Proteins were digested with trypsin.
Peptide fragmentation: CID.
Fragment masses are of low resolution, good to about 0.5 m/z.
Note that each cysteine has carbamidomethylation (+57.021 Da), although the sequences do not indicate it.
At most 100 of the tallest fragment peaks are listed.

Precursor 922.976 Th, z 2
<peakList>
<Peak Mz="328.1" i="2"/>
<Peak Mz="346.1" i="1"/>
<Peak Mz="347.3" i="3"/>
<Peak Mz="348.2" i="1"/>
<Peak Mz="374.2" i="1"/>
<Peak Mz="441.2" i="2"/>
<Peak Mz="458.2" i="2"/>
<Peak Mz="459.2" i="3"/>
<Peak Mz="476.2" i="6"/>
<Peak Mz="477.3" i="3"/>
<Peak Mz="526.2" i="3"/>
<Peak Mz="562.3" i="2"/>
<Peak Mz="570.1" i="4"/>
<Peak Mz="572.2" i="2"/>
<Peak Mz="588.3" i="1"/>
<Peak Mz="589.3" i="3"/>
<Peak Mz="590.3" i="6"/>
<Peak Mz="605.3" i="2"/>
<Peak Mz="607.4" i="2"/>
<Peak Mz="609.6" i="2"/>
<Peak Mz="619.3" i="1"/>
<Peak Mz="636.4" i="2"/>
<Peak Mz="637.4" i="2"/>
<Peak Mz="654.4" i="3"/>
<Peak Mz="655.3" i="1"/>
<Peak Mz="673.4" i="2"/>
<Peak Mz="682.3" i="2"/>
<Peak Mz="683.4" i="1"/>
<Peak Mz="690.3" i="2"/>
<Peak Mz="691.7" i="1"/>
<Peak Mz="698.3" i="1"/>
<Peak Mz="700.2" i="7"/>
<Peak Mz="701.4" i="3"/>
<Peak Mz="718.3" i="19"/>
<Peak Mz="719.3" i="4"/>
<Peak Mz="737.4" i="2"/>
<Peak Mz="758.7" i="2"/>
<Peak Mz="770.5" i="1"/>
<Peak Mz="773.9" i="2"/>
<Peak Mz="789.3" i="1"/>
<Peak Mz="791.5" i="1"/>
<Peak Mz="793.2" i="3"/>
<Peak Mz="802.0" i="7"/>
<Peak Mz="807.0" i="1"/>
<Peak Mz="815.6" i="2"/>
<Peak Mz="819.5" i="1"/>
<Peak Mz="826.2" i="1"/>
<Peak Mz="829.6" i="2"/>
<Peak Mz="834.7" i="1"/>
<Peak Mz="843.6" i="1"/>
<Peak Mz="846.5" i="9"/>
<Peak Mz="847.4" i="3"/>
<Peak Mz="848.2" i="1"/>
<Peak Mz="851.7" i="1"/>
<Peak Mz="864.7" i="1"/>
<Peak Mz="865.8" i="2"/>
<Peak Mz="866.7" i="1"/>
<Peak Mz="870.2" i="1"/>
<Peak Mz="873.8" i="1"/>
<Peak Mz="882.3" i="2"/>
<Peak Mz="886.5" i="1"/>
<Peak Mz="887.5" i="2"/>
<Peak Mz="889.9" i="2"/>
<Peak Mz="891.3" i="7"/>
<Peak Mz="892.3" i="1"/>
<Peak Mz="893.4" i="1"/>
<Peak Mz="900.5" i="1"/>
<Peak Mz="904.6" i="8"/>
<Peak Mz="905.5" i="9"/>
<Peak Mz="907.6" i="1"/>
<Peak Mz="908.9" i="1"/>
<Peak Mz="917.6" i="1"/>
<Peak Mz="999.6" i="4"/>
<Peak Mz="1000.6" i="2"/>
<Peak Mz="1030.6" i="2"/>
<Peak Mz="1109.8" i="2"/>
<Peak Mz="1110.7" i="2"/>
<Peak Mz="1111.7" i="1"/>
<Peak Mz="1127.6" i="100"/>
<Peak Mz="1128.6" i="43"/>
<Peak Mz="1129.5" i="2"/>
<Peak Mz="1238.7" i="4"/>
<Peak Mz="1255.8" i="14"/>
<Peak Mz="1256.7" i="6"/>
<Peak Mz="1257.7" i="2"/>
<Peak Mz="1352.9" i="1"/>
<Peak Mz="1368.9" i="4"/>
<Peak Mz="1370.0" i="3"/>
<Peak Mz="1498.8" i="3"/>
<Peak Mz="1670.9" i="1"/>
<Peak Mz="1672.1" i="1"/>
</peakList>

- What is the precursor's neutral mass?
  1843.937 Da, calculated as (m/z − 1.00728) × 2.

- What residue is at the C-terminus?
  Arginine, i.e. R.

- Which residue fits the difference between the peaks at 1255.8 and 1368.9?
  A residue mass of 113.1, that of leucine or isoleucine (L/I), matches the observed gap of 113.1.

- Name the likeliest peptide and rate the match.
  - LESM(+15.99)LQPLAQELEATR | near certain, 99%

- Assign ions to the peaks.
  y3: 347.3
y4: 476.2
y5: 589.3
y7: 846.5
y10: 1127.6
y11: 1255.8
y12: 1368.9
y14++: 802.0
b5: 590.3
b9: 999.6
y7-NH3: 829.6
a5: 562.3
b6 or y6: 718.3
y7 13C: 847.4
b9 13C: 1000.6
y10 13C: 1128.6
y12 13C: 1370.0

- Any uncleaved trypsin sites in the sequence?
  There are none.